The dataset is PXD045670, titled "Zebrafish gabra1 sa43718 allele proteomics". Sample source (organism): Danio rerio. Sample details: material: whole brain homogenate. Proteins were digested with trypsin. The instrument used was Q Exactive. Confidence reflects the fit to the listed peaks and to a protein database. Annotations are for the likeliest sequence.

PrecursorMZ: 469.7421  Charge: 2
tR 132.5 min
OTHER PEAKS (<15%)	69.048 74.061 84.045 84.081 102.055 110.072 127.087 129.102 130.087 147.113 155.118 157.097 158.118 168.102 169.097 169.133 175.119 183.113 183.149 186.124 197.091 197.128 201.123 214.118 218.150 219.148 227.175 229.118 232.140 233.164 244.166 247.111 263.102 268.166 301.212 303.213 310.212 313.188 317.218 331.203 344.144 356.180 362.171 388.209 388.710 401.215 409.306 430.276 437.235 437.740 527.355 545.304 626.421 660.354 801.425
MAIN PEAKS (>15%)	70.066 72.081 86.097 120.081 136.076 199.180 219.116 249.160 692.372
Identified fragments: {"175.119": "y1 +R", "232.140": "y2 +G", "430.276": "y4 +VV", "545.304": "y5 +D", "692.372": "y6 +F", "247.111": "b2 +M[Oxidation]V", "183.113": "b2-CH4SO", "219.116": "a2", "437.740": "p-CH4SO^2+", "362.171": "internal VFD", "72.081": "immonium V", "120.081": "immonium F"}
Leading candidate: M[Oxidation]VFDVVGR
Estimated confidence: 0.99
Modified residues: oxidation on M1
Molecular formula: C41H67N11O12S
Monoisotopic mass: 937.4691 Da
Precursor error: +0.5 ppm
Explained intensity: 28%
Cleavages seen: 5 of 7
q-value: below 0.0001
Protein: Guanine nucleotide-binding protein G(o) subunit alpha (gnao1b, Q6P967)
Residues: 106-113